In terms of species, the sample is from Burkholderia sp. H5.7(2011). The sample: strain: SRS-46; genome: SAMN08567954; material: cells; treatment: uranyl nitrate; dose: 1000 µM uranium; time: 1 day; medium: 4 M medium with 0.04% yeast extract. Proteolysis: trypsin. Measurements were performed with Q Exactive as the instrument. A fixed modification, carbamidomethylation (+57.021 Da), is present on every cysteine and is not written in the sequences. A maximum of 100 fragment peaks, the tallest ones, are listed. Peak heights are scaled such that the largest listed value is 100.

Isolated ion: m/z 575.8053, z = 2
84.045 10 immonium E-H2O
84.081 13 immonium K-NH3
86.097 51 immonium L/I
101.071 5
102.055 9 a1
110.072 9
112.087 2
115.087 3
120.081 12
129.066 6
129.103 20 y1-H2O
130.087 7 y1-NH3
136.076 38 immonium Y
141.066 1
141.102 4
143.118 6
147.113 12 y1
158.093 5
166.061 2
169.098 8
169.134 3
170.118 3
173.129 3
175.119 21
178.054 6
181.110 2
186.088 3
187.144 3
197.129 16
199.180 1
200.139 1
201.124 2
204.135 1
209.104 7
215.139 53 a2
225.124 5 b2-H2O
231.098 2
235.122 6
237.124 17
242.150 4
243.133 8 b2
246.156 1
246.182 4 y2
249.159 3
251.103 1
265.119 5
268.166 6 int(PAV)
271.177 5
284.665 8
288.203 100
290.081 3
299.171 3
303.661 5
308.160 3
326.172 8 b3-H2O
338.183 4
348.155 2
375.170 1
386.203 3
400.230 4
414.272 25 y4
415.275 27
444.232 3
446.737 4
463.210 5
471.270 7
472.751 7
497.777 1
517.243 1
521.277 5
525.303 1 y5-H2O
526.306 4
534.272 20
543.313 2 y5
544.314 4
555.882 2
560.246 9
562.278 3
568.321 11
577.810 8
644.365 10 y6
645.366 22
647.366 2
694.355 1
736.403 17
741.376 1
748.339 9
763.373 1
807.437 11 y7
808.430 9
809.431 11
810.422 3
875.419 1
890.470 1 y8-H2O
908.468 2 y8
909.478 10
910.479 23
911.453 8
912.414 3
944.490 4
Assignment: EITYTEPAVK (confident)
Mods: none; Molecular formula: C52H83N11O18; Calculated mass: 1149.5918 Da; Precursor mass error: +3.7 ppm; Intensity explained: 35%; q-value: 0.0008; Precursor neutral mass: 1149.596 Da; Order not shown by the fragments: E1-I2, P7-A8